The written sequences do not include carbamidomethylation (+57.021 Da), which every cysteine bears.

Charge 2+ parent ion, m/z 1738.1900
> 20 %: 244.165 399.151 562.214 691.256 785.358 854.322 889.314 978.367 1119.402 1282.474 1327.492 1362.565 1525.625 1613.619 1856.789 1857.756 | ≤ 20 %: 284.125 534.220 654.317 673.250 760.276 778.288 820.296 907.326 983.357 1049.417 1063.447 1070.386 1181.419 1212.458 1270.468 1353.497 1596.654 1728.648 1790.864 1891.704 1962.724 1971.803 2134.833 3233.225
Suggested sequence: (+42.01)-SYPADDYESEAAYDPYAYPSDYDMHTGDPK
Confidence: 99%
Matched intensity: 61%
Organism: Homo sapiens
Observed mass: 3474.365 Da
Stretches of unproven order: S1-D6, E10-A11, P15-Y16, P19-D21, Y22-D23, H25-D28, P29-K30
Assignments:
y2 244.17
int. PAD 284.13
int. PADD 399.15
int. PADDY 562.21
y6 654.32
b6-18 673.25
b6 691.26
y7 785.36
b7 854.32
b8 983.36
y9 1063.45
b9 1070.39
b10-18 1181.42
b11 1270.47
y12 1362.57
y13 1525.63
y14 1596.65
y16 1856.79
y17 1971.80
y18 2134.83

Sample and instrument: The sample was sourced from Homo sapiens. Sample conditions: strain: OVISE; material: cultured cells; genotype: ARID1A mutant with tet-inducible wild-type ARID1A; treatment: vehicle (DMSO); time: 96 h; medium: RPMI 1640 with 10% fetal calf serum. The sample was digested using trypsin. The experiment used HCD for fragmentation.